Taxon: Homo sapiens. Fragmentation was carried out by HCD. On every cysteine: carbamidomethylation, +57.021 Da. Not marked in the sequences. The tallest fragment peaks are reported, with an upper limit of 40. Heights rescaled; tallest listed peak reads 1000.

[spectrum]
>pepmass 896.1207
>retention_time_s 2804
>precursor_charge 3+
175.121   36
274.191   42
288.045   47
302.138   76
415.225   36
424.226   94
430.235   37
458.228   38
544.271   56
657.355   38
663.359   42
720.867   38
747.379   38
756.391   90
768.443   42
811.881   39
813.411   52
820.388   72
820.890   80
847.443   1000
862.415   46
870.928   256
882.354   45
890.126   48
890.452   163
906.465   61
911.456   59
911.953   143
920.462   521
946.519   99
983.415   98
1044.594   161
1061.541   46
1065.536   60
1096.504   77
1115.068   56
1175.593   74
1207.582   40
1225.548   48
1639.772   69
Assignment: [Carbamyl]-KDPNIVIAKMDATANDVPSPYEVR (0.90)
Molecular formula: C116H188N32O39S; Theoretical neutral mass: 2685.3432 Da; Organism: Homo sapiens; Order not fixed by the main ion series: K1-T13, P18-S19, P20-E22
What each peak is: y7+ = 847.443; b17++ = 920.462; b16++ = 870.928; precursor-NH3+++ = 890.452; b17-NH3++ = 911.953; y8+ = 946.519; y7++ = 424.226; b14++ = 756.391; y10+ = 1175.593; b17-H2O++ = 911.456; b15++ = 813.411; precursor-H2O+++ = 890.126; b16-NH3++ = 862.415; y9+ = 1061.541; y2+ = 274.191; y5+ = 663.359; b14-H2O++ = 747.379; b13++ = 720.867; y7-H2O++ = 415.225; y1+ = 175.121